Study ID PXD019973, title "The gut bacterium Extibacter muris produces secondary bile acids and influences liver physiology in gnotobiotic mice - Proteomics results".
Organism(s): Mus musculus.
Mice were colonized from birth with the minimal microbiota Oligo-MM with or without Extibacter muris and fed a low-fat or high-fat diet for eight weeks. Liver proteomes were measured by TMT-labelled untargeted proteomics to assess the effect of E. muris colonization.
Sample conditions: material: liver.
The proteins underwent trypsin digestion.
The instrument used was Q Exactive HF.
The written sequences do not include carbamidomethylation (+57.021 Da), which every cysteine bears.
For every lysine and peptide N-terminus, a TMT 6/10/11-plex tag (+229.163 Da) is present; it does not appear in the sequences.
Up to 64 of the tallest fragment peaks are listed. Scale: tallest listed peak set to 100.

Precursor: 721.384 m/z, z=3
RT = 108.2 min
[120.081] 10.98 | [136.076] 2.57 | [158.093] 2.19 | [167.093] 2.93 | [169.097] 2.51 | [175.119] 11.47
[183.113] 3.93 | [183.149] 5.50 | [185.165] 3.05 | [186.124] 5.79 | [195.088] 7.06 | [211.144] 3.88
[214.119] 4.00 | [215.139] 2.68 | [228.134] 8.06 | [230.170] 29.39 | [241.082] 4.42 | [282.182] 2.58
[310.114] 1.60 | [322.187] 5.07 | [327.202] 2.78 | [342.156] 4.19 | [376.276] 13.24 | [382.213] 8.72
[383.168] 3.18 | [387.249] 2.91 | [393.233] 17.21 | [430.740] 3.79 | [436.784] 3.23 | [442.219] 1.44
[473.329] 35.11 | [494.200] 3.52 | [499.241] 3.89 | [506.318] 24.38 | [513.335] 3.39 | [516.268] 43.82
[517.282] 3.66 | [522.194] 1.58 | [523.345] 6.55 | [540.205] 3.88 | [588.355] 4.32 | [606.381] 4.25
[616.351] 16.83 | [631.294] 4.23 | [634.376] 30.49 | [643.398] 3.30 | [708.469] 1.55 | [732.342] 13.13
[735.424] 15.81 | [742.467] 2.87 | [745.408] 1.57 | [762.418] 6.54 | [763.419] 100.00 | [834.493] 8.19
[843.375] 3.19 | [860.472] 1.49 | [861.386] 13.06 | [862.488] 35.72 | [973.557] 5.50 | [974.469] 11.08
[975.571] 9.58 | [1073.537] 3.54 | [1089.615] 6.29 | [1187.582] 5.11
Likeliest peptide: YLQEVINVLETDGHFR
Assignment confidence: high
Theoretical neutral mass: 2161.1371 Da; Bond coverage: 14 of 15; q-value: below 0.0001; Residues whose order the peaks leave open: G13-H14
Peak annotations:
120.081 immonium F
136.076 immonium Y
158.093 y1-NH3
167.093 int. GH-CO
175.119 y1
186.124 int. NV-CO
195.088 int. GH
214.119 int. NV
228.134 int. IN
230.170 whole tag
310.114 int. DGH
322.187 y2
327.202 int. VIN
342.156 int. GHF
393.233 b1
442.219 y3-NH3
499.241 y4-NH3
506.318 b2
516.268 y4
606.381 a3
631.294 y5
634.376 b3
732.342 y6
735.424 a4
745.408 b4-H2O
763.419 b4
834.493 a5
843.375 y7-H2O
861.386 y7
862.488 b5
974.469 y8
975.571 b6
1073.537 y9
1089.615 b7
1187.582 y10